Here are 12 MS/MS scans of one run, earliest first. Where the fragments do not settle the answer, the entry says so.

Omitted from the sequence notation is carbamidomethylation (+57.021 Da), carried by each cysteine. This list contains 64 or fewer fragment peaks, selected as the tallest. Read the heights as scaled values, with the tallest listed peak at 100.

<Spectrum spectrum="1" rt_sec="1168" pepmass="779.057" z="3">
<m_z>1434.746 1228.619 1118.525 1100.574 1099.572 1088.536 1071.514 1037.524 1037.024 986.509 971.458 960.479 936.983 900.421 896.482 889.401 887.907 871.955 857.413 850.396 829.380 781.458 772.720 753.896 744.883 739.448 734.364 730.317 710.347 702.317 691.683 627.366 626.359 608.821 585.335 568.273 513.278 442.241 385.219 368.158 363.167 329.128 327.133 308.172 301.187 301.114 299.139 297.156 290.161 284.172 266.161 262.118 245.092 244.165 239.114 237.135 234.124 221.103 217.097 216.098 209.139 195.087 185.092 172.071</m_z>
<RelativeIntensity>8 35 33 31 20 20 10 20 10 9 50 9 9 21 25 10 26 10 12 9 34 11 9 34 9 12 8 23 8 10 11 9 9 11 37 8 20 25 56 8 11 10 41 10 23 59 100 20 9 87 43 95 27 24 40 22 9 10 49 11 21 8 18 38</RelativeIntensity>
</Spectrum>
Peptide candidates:
  FNTTEHVAAFKQDM(+15.99)ITVTHK picked at isotope +1 (prob. 99%)
Fragment matches: 209.139 (int(HV-CO)), 216.098 (int(NT)), 221.103 (int(TH-H2O)), 234.124 (a2), 237.135 (int(HV)), 239.114 (int(TH)), 245.092 (b2-NH3), 262.118 (b2), 266.161 (y2-H2O), 284.172 (y2), 308.172 (int(HVA)), 363.167 (b3), 368.158 (int(TEH)), 385.219 (y3), 585.335 (y5), 608.821 (y10++), 691.683 (y18+++), 702.317 (a6), 730.317 (b6), 744.883 (y13-NH3++), 772.720 (prec-H2O+++), 781.458 (y7-CH4SO), 829.380 (b7), 896.482 (y8-CH4SO), 900.421 (b8), 960.479 (y8), 971.458 (b9), 986.509 (y17++), 1037.024 (y18++), 1037.524 (y18++ M+1), 1071.514 (y9-NH3), 1088.536 (y9), 1118.525 (b10), 1228.619 (b11-H2O), 1434.746 (y12)

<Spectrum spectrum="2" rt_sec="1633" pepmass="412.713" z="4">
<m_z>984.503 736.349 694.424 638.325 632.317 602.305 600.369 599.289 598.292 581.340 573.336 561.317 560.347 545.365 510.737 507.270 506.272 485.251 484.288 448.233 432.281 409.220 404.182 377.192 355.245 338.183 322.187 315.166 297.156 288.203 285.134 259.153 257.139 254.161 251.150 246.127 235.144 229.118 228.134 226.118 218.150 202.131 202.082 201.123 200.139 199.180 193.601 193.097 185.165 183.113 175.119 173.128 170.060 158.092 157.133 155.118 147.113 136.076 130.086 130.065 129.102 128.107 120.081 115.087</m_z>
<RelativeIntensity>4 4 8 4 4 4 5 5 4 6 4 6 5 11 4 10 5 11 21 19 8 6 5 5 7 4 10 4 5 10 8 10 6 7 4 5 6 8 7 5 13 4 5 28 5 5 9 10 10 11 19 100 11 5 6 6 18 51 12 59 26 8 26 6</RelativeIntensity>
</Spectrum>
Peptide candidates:
  TVINSIHFHYW(+31.99)AK (prob. 85%)
Fragment matches: 120.081 (immonium F), 129.102 (y1-H2O), 130.086 (y1-NH3), 136.076 (immonium Y), 147.113 (y1), 173.128 (a2), 183.113 (b2-H2O), 200.139 (y2-H2O), 201.123 (b2), 202.082 (int(NS)), 218.150 (y2), 228.134 (int(IN)), 251.150 (int(IH)), 257.139 (int(HF-CO)), 285.134 (int(HF)), 297.156 (int(INS-H2O)), 315.166 (int(INS)), 338.183 (int(SIH)), 448.233 (b8-NH3++), 485.251 (int(SIHF)), 510.737 (y7++), 598.292 (b10-NH3++)

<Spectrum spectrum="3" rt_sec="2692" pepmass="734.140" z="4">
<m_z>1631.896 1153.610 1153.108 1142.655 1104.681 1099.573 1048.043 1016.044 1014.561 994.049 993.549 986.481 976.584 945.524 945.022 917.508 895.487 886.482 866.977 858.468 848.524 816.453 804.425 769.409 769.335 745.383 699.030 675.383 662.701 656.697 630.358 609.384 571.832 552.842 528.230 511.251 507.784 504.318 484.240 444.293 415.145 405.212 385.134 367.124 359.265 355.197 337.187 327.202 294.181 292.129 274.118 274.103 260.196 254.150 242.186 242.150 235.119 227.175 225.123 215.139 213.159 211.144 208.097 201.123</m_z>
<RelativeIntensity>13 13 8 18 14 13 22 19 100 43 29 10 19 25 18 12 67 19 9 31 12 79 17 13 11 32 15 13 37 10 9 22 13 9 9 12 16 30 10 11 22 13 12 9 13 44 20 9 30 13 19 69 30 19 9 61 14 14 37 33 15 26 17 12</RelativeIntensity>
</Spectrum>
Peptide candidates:
  LQTGDLPLPHM(+15.99)GWNTIKPIEGNPLFK picked at isotope +1 (prob. 70%)
  LQTGDLPLPHMGW(+15.99)NTIKPIEGNPLFK picked at isotope +1 (prob. 15%)
Too few site-determining ions to place the modification firmly.
Fragment matches, assuming the first: 225.123 (b2-NH3), 242.150 (b2), 274.103 (int(TGD)), 294.181 (y2), 504.318 (y4), 507.784 (y9++), 511.251 (int(PIEGN)), 571.832 (y10++), 675.383 (y6), 699.030 (y18+++), 804.425 (y7), 917.508 (y8), 1014.561 (y9), 1016.044 (y18-CH4SO++), 1048.043 (y18++), 1142.655 (y10), 1153.108 (y20++), 1153.610 (y20++ M+1)

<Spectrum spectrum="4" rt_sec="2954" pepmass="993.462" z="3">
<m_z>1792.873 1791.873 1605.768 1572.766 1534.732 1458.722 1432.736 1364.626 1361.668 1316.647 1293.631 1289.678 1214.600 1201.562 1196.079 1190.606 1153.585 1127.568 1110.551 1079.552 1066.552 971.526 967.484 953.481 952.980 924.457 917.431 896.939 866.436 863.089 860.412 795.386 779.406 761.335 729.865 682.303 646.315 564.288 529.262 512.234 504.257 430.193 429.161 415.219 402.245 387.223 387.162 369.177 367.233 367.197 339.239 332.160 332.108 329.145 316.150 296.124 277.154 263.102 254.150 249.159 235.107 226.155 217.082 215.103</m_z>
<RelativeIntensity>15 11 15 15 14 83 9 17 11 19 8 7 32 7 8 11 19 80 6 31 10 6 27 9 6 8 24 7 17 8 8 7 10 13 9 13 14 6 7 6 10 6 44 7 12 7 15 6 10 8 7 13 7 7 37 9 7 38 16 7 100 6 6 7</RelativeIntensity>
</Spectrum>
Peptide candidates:
  DFEPSEDPGVISVAGIYNYYKEHGYK picked at isotope +1 (prob. 90%)
Fragment matches: 235.107 (a2), 254.150 (int(PGV)), 263.102 (b2), 332.108 (int(SED)), 367.197 (y3), 367.233 (int(PGVI)), 369.177 (int(DPGV)), 429.161 (int(PSED)), 504.257 (y4), 924.457 (y7), 952.980 (y16++), 953.481 (y16++ M+1), 1079.552 (y19++), 1201.562 (y9), 1293.631 (y23++), 1364.626 (y10), 1534.732 (y12), 1605.768 (y13), 1791.873 (y15), 1792.873 (y15 M+1)

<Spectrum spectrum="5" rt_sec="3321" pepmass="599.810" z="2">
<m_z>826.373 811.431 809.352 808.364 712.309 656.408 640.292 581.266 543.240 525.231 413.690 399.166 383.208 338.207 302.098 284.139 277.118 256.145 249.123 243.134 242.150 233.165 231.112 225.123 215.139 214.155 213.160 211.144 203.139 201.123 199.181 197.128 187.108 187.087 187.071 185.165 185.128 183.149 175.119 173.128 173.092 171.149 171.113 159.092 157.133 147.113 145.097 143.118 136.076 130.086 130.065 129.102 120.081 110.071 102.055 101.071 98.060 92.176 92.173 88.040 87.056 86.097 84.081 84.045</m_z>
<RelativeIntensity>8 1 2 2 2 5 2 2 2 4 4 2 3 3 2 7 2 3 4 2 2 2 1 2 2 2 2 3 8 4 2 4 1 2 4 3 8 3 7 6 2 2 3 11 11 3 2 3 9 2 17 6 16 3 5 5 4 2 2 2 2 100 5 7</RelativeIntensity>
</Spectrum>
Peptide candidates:
  QLGEDPWVAIA (prob. 70%)
Fragment matches: 84.045 (immonium E-H2O), 86.097 (immonium L/I), 88.040 (immonium D), 101.071 (a1), 102.055 (immonium E), 143.118 (int(LG-CO)), 159.092 (immonium W), 171.113 (int(LG)), 185.128 (y2-H2O), 187.071 (int(GE)), 203.139 (y2), 214.155 (a2), 225.123 (b2-NH3), 242.150 (b2), 256.145 (int(PW-CO)), 284.139 (int(PW)), 302.098 (int(GED)), 383.208 (int(PWV)), 399.166 (int(DPW)), 525.231 (b5-H2O), 543.240 (b5), 640.292 (b6), 808.364 (b7-H2O), 809.352 (b7-NH3), 826.373 (b7)

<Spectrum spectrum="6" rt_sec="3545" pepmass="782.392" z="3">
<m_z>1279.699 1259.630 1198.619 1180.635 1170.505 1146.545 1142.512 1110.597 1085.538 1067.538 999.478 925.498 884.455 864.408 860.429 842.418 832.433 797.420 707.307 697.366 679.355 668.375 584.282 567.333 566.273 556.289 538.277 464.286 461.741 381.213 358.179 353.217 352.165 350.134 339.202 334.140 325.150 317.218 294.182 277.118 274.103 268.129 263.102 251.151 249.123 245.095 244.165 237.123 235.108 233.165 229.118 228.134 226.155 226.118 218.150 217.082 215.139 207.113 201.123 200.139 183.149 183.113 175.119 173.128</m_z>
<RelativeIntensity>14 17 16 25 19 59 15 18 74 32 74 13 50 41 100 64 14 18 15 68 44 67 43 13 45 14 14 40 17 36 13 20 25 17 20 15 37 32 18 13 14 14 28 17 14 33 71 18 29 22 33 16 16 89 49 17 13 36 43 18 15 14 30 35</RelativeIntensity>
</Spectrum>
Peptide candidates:
  EGFLHIYPQIFDSEGFFVAK picked at isotope +1 (prob. 99%)
Fragment matches: 200.139 (y2-H2O), 201.123 (y2-NH3), 217.082 (int(SE)), 218.150 (y2), 226.118 (int(PQ)), 235.108 (int(FD-CO)), 251.151 (int(LH)), 263.102 (int(FD)), 274.103 (int(SEG)), 317.218 (y3), 334.140 (b3), 339.202 (int(PQI)), 350.134 (int(FDS)), 352.165 (int(GFF)), 464.286 (y4), 556.289 (a5), 566.273 (b5-H2O), 584.282 (b5), 668.375 (y6), 679.355 (b6-H2O), 697.366 (b6), 797.420 (y7), 832.433 (a7), 842.418 (b7-H2O), 860.429 (b7), 884.455 (y8), 999.478 (y9), 1067.538 (b9-H2O), 1085.538 (b9), 1146.545 (y10), 1198.619 (b10), 1259.630 (y11)

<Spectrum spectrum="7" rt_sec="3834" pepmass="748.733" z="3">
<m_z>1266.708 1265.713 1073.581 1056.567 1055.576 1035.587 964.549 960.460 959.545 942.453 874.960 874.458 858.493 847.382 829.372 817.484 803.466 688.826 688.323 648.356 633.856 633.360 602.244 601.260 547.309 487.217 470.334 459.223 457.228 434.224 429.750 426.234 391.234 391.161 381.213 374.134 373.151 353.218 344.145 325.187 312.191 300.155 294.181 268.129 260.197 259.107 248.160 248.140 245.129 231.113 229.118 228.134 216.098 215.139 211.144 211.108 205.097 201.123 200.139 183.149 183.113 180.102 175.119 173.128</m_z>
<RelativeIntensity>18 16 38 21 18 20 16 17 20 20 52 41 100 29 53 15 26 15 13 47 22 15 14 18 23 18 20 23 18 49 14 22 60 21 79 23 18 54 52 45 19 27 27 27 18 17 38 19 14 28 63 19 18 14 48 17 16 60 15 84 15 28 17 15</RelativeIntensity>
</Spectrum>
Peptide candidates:
  QFDIDLDLPLNTPITIGETK picked at isotope +1 (prob. 99%)
Fragment matches: 180.102 (y3-H2O++), 248.140 (a2), 248.160 (y2), 259.107 (b2-NH3), 294.181 (int(TPI-H2O)), 300.155 (int(IGE)), 312.191 (int(TPI)), 325.187 (int(PLN)), 344.145 (int(DID)), 373.151 (b3-H2O), 374.134 (b3-NH3), 391.161 (b3), 426.234 (int(PLNT)), 429.750 (y8++), 434.224 (y4), 457.228 (int(DIDL)), 487.217 (b4-NH3), 547.309 (y5), 601.260 (b5-H2O), 602.244 (b5-NH3), 633.360 (y12-H2O++), 633.856 (y12-NH3++), 648.356 (y6), 829.372 (b7-H2O), 847.382 (b7), 858.493 (y8), 942.453 (b8-H2O), 959.545 (y9), 960.460 (b8), 1055.576 (y10-H2O), 1073.581 (y10), 1265.713 (y12-H2O), 1266.708 (y12-H2O M+1)

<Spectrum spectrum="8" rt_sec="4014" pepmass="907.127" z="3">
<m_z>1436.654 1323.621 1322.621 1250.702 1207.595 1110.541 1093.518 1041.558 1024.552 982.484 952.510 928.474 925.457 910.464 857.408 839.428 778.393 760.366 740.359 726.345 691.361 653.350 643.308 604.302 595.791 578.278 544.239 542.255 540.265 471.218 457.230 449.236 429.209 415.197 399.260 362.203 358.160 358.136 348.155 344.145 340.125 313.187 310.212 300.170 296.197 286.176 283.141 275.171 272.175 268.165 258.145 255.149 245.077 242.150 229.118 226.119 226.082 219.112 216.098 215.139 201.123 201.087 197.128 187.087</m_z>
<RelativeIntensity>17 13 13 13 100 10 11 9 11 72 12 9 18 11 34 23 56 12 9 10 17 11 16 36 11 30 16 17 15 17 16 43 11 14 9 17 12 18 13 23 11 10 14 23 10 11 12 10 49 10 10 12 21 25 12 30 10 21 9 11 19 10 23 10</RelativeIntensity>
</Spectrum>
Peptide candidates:
  WIDEVLTLALQNDPQGFSLESSQK picked at isotope +1 (prob. 98%)
Fragment matches: 197.128 (int(LT-H2O)), 201.123 (int(SL)), 215.139 (int(LT)), 216.098 (int(SQ)), 226.119 (int(PQ)), 229.118 (int(ID)), 242.150 (int(LQ)), 245.077 (int(DE)), 258.145 (y2-NH3), 268.165 (int(TLA-H2O)), 272.175 (a2), 275.171 (y2), 283.141 (int(PQG)), 286.176 (int(TLA)), 300.170 (b2), 313.187 (int(ALQ)), 344.145 (int(DEV)), 358.136 (int(QND)), 358.160 (int(IDE)), 362.203 (y3), 399.260 (int(LTLA)), 415.197 (b3), 449.236 (y4), 457.230 (int(IDEV)), 471.218 (int(LQND)), 544.239 (b4), 578.278 (y5), 595.791 (y11-NH3++), 604.302 (y11++), 643.308 (b5), 691.361 (y6), 778.393 (y7), 839.428 (b7-H2O), 925.457 (y8), 952.510 (b8-H2O), 982.484 (y9), 1041.558 (b9), 1093.518 (y10-NH3), 1110.541 (y10), 1207.595 (y11), 1322.621 (y12), 1323.621 (y12 M+1), 1436.654 (y13)

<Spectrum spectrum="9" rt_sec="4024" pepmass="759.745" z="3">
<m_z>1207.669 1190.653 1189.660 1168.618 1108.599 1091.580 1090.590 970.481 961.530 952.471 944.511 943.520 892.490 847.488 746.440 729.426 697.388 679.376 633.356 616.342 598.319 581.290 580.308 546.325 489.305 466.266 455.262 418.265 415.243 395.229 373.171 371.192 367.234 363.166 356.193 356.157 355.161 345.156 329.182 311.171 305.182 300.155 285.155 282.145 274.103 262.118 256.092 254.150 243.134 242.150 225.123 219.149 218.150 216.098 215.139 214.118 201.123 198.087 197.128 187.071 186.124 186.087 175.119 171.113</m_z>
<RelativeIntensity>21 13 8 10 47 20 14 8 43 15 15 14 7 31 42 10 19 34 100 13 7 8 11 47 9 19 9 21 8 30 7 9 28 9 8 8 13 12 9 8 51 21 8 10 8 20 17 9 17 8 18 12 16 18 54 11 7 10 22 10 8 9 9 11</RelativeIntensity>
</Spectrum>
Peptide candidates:
  EIGLANVGESVVFNTLSGALSAK picked at isotope +1 (prob. 99%)
Fragment matches: 171.113 (int(IG)), 186.087 (int(AN)), 186.124 (int(NV-CO)), 187.071 (int(GE)), 198.087 (int(NT-H2O)), 201.123 (y2-NH3), 214.118 (int(NV)), 215.139 (a2), 216.098 (int(NT)), 218.150 (y2), 225.123 (b2-H2O), 242.150 (int(GLA)), 243.134 (b2), 256.092 (int(GES-H2O)), 262.118 (int(FN)), 274.103 (int(GES)), 282.145 (b3-H2O), 285.155 (int(ANV)), 300.155 (b3), 305.182 (y3), 311.171 (int(NTL-H2O)), 329.182 (int(NTL)), 345.156 (int(FNT-H2O)), 356.193 (int(GLAN)), 363.166 (int(FNT)), 373.171 (int(VGES)), 395.229 (b4-H2O), 415.243 (y9-H2O++), 418.265 (y4), 466.266 (b5-H2O), 489.305 (y5), 546.325 (y6), 580.308 (b6-H2O), 581.290 (b6-NH3), 598.319 (b6), 633.356 (y7), 679.376 (b7-H2O), 697.388 (b7), 746.440 (y8), 847.488 (y9), 943.520 (y10-H2O), 944.511 (y10-NH3), 952.471 (b10-H2O), 961.530 (y10), 970.481 (b10), 1090.590 (y11-H2O), 1091.580 (y11-NH3), 1108.599 (y11), 1168.618 (b12), 1189.660 (y12-H2O), 1190.653 (y12-H2O M+1), 1207.669 (y12)

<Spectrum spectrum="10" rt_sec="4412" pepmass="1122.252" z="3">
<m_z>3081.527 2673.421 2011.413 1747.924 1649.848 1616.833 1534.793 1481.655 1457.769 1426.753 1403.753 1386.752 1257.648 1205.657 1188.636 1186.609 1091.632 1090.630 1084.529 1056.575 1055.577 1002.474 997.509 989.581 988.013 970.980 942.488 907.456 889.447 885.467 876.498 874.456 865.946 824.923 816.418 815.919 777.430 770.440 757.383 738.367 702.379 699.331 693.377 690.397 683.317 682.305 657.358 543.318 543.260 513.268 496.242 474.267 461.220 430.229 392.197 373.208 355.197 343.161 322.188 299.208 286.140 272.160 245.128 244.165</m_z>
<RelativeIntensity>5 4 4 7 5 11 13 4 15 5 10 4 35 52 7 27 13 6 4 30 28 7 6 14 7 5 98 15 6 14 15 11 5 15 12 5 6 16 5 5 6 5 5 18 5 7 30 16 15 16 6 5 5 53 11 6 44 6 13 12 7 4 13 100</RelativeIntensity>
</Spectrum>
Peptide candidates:
  KGLPFFSVLTDPTMGGVSASLAMLGDINIGEPK picked at isotope +2 (prob. 99%)
Fragment matches: 244.165 (y2), 245.128 (int(PF)), 272.160 (y5++), 286.140 (int(LGD)), 299.208 (b3), 343.161 (int(DIN)), 355.197 (y3-H2O), 373.208 (y3), 392.197 (int(PFF)), 430.229 (y4), 543.260 (int(PTMGGV)), 543.318 (y5), 657.358 (y6), 690.397 (b6), 693.377 (b13-H2O++), 702.379 (b13++), 770.440 (y7), 777.430 (b7), 815.919 (b16-H2O++), 816.418 (b16-NH3++), 824.923 (b16++), 865.946 (b17-NH3++), 874.456 (b17++), 876.498 (b8), 885.467 (y8), 942.488 (y9), 989.581 (b9), 1055.577 (y10), 1056.575 (y10 M+1), 1090.630 (b10), 1091.632 (b10 M+1), 1186.609 (y11), 1188.636 (b11-NH3), 1205.657 (b11), 1257.648 (y12), 1403.753 (b13), 1457.769 (y14), 1534.793 (b14)

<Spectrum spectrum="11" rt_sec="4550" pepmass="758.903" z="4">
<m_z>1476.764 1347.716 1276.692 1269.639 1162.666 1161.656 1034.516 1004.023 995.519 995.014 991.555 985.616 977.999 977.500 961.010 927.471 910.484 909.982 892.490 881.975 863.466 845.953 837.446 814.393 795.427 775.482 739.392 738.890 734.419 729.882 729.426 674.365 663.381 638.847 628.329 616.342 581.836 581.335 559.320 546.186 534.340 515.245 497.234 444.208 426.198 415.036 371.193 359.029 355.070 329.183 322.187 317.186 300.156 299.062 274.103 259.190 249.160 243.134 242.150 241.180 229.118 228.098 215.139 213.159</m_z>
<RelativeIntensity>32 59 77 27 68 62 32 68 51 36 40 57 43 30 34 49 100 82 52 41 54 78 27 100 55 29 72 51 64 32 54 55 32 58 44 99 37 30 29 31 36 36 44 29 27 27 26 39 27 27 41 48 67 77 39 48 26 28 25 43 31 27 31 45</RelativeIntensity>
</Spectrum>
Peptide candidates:
  AGLSDAIADLVSTGATLEAN(+0.98)GLKEAEVIFR (prob. 99%)
Fragment matches: 213.159 (int(LV)), 215.139 (int(TL)), 229.118 (int(DL)), 242.150 (b3), 243.134 (int(LE)), 274.103 (int(SDA)), 300.156 (int(DAI)), 322.187 (y2), 329.183 (b4), 371.193 (int(DAIA)), 426.198 (b5-H2O), 444.208 (b5), 497.234 (b6-H2O), 515.245 (b6), 534.340 (y4), 581.335 (y10++), 581.836 (y10++ M+1), 628.329 (b7), 638.847 (y11++), 663.381 (y5), 674.365 (y12++), 729.882 (y13-H2O++), 734.419 (y6), 738.890 (y13++), 739.392 (y13++ M+1), 795.427 (y14++), 814.393 (b9), 837.446 (y15-NH3++), 845.953 (y15++), 863.466 (y7), 909.982 (y17++), 910.484 (y17++ M+1), 927.471 (b10), 991.555 (y8), 995.014 (y19-H2O++), 995.519 (y19-H2O++ M+1), 1004.023 (y19++), 1161.656 (y10), 1162.666 (y10 M+1), 1276.692 (y11), 1347.716 (y12), 1476.764 (y13)

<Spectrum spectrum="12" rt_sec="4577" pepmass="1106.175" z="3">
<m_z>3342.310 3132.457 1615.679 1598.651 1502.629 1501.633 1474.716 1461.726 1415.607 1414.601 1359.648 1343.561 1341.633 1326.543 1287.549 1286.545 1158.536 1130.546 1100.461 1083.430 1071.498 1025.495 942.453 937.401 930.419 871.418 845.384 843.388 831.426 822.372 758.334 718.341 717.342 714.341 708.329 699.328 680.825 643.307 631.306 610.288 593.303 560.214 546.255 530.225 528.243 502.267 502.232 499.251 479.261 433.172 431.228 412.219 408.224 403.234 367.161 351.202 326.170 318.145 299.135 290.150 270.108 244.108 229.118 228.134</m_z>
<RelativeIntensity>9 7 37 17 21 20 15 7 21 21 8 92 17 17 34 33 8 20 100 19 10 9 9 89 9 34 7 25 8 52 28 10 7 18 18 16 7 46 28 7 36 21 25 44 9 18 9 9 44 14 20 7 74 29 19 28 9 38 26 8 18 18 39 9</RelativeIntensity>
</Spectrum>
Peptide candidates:
  DLPDPGYIAESLSQTINSAGWYDNDNAGFGK picked at isotope +1 (prob. 98%)
Fragment matches: 228.134 (int(IN)), 229.118 (b2), 244.108 (int(GW)), 270.108 (int(DPG)), 318.145 (int(PGY)), 326.170 (b3), 351.202 (y3), 367.161 (int(PDPG)), 408.224 (y4), 431.228 (int(PGYI)), 433.172 (int(DPGY)), 479.261 (y5), 502.267 (int(PGYIA)), 530.225 (int(PDPGY)), 593.303 (y6), 631.306 (int(PGYIAE)), 643.307 (int(PDPGYI)), 708.329 (y7), 758.334 (b7), 822.372 (y8), 871.418 (b8), 937.401 (y9), 942.453 (b9), 1071.498 (b10), 1083.430 (y10-NH3), 1100.461 (y10), 1158.536 (b11), 1286.545 (y11), 1287.549 (y11 M+1), 1326.543 (y12-NH3), 1343.561 (y12), 1414.601 (y13), 1415.607 (y13 M+1), 1501.633 (y14), 1502.629 (y14 M+1), 1598.651 (y15-NH3), 1615.679 (y15)

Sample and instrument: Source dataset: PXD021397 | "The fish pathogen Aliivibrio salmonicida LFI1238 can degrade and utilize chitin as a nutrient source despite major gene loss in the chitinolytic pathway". The sample originates from Aliivibrio salmonicida LFI1238. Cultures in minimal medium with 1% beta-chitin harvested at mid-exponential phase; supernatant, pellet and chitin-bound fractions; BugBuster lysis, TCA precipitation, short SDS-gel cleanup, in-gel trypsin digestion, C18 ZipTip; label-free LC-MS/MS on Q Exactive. Recorded for this sample: strain: LFI1238; medium: minimal medium with 1% beta-chitin as sole carbon source; time: mid-exponential phase. Digestion protease: trypsin. Instrument used: Q Exactive. Fragmentation used: HCD.